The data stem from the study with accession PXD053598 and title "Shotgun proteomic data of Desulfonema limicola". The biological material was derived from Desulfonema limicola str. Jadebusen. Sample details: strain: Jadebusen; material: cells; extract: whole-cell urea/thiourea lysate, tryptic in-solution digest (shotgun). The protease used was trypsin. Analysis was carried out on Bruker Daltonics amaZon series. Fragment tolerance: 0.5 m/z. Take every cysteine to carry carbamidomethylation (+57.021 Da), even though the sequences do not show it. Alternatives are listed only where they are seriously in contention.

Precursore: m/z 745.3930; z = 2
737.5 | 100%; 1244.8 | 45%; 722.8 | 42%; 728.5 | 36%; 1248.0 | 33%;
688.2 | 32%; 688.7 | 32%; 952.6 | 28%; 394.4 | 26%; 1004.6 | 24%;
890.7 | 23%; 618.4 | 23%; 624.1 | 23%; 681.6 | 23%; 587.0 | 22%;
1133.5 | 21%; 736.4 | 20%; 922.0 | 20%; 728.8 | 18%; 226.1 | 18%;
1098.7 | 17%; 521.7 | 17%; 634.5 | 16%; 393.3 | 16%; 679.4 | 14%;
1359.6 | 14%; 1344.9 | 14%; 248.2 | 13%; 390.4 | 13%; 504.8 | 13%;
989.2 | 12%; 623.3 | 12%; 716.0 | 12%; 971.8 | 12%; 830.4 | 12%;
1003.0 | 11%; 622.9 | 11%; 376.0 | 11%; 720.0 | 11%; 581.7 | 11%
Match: DKIENQQLQFVK
Match probability: 99%
PTMs: none
Elemental formula: C66H108N18O21
Mass error: -14.9 ppm
Explained intensity: 36%
Bonds covered: 9 of 11
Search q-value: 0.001
Protein match: Ion-translocating oxidoreductase complex subunit G (rnfG2, A0A975B7E0)
Position in protein: 31-42
Observed mass: 1488.771 Da
Order taken from the database: L8-Q9, V11-K12
Ion assignments: [(226.1, "b2-H2O"), (393.3, "y3"), (622.9, "b10++"), (624.1, "y10++"), (634.5, "y5"), (688.2, "y11++"), (728.5, "b6"), (736.4, "parent-H2O++"), (890.7, "y7"), (952.6, "b8-NH3"), (1004.6, "y8"), (1133.5, "y9"), (1244.8, "b10")]